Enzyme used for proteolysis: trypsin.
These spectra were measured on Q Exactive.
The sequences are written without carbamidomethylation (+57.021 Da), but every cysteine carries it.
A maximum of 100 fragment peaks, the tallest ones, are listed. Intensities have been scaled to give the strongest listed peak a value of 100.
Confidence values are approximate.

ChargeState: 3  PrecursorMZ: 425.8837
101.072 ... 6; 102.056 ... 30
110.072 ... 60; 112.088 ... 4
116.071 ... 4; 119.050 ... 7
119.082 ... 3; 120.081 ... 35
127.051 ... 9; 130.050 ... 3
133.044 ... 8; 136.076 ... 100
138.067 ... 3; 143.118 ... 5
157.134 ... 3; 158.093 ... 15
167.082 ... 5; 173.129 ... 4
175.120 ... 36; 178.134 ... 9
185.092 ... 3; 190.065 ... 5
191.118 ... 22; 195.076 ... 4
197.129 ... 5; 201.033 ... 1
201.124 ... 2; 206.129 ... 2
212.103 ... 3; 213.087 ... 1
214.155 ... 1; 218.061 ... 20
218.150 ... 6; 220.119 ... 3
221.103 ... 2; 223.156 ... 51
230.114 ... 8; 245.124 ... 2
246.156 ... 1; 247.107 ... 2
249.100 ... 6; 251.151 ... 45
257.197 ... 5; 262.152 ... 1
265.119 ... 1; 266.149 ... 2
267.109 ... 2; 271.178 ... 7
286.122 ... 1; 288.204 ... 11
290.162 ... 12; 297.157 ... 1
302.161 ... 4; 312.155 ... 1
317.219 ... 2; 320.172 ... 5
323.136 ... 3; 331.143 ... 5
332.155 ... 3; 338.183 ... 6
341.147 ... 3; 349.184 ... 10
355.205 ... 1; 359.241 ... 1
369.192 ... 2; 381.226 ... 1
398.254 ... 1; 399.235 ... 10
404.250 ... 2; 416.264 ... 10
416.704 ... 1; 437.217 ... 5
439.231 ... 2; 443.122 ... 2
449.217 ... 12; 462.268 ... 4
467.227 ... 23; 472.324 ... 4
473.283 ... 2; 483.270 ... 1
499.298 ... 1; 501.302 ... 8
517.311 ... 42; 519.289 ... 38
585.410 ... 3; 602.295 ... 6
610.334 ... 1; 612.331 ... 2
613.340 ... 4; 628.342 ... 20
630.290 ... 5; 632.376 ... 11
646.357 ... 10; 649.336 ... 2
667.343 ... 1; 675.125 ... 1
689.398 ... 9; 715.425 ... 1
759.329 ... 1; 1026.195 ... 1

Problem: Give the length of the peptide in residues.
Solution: It has 10 residues.

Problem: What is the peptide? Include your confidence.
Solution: HISEYETQIR - 99%

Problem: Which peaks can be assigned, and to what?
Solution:
imm Q: 101.072
imm E: 102.056
imm H: 110.072
imm R-NH3: 112.088
imm Y: 136.076
y(1)-NH3: 158.093
IS-CO internal: 173.129
y(1): 175.120
IS internal: 201.124
TQ-H2O internal: 212.103
a(2): 223.156
TQ internal: 230.114
b(2): 251.151
y(2)-NH3: 271.178
y(2): 288.204
b(3)-H2O: 320.172
b(3): 338.183
y(3)-H2O: 398.254
y(3)-NH3: 399.235
y(3): 416.264
a(4): 439.231
b(4)-H2O: 449.217
b(4): 467.227
y(4)-H2O: 499.298
y(4): 517.311
a(5): 602.295
y(5)-H2O: 628.342
b(5): 630.290
y(5): 646.357
b(6): 759.329

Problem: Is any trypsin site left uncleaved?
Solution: None were missed.

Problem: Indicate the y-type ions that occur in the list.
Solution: y1, y2, y3, y4 and y5.

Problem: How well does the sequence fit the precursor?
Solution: A theoretical m/z of 425.8824 puts the error at +2.9 ppm.